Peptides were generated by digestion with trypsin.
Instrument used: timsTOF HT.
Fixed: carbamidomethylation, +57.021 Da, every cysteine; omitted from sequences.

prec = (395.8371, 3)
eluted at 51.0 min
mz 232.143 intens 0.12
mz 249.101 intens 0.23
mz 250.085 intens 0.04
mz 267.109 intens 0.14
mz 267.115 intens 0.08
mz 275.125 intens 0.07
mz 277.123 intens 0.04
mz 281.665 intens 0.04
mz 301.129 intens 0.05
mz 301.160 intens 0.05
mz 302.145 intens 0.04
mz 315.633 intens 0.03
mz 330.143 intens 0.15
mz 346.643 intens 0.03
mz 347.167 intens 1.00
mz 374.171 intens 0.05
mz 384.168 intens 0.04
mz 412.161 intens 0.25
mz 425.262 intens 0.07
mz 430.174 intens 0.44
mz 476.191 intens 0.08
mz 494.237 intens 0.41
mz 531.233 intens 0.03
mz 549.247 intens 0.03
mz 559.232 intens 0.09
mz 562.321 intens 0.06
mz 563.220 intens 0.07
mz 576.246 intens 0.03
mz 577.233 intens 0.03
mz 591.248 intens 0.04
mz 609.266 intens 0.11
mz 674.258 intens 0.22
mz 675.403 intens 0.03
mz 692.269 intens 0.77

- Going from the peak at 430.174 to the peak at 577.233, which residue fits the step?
  The gap is 147.059, which matches phenylalanine (F), residue mass 147.068.

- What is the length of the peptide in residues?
  The peptide is 9 residues long.

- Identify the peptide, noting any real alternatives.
  EHYFDFN(deam)GR [99%]

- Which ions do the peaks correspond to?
  y2	232.143
b2-H2O	249.101
b2	267.109
internal-HY	301.129
y3-NH3	330.143
b5++	346.643
y3	347.167
b3-H2O	412.161
b3	430.174
y4	494.237
a4	549.247
b4-H2O	559.232
b4	577.233
y5-H2O	591.248
y5	609.266
b5-H2O	674.258
b5	692.269

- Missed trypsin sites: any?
  The peptide contains none.

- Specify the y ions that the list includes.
  y2, y3, y4 and y5.

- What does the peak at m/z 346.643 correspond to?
  Ion b5++ is the peak at m/z 346.643: the first 5 residues (EHYFD), charge 2+.